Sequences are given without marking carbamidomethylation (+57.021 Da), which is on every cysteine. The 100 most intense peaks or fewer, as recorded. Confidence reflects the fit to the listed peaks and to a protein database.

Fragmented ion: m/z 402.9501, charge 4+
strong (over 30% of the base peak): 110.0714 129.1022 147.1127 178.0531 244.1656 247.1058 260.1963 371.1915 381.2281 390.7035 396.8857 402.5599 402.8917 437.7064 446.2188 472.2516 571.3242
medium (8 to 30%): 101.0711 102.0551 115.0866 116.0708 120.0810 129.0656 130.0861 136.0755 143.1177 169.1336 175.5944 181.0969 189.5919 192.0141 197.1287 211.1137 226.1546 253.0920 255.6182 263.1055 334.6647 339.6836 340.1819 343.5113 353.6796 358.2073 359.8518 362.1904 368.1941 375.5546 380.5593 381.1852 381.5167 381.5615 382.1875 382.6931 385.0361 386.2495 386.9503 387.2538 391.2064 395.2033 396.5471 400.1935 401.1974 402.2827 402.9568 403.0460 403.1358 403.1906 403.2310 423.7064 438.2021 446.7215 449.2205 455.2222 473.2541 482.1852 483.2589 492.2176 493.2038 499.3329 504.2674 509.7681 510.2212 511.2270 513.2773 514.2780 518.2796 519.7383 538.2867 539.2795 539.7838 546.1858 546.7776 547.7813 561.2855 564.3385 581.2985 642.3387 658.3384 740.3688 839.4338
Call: KEHDPVGQM(ox)VNNPK (prob. 0.99)
Mods: oxidation on M9; Molecular formula: C67H109N21O23S; Error: -0.8 ppm; Explained intensity: 40%; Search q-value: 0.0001; Measured neutral mass: 1607.771 Da
Fragment matches:
- y1-H2O, 129.1022
- b8++, 446.2188
- y4, 472.2516
- y2, 244.1656
- immonium H, 110.0714
- b4-NH3++, 247.1058
- y1, 147.1127
- b8-NH3++, 437.7064
- y5, 571.3242
- y1-NH3, 130.0861
- b4++, 255.6182
- immonium Q, 101.0711
- y4-NH3, 455.2222
- b7++, 382.1875
- b9++, 519.7383
- immonium E, 102.0551
- b7++ M+1, 382.6931
- b6++, 353.6796
- y2-H2O, 226.1546
- b8++ M+1, 446.7215
- y3, 358.2073
- b3, 395.2033
- b3-NH3++, 189.5919
- y7++, 423.7064
- y4 M+1, 473.2541
- b4-H2O, 492.2176
- b4-NH3, 493.2038
- y8-CH4SO, 839.4338
- parent-CH4SO++++, 386.9503

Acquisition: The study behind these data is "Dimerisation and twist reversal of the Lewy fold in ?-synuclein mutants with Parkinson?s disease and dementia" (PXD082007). Taxon: Homo sapiens. Sample details: material: brain; extract: sarkosyl-insoluble fraction; method: label-free LC-MS/MS, Q Exactive Plus. Proteins were subjected to digestion with trypsin. Note that fragmentation was by HCD.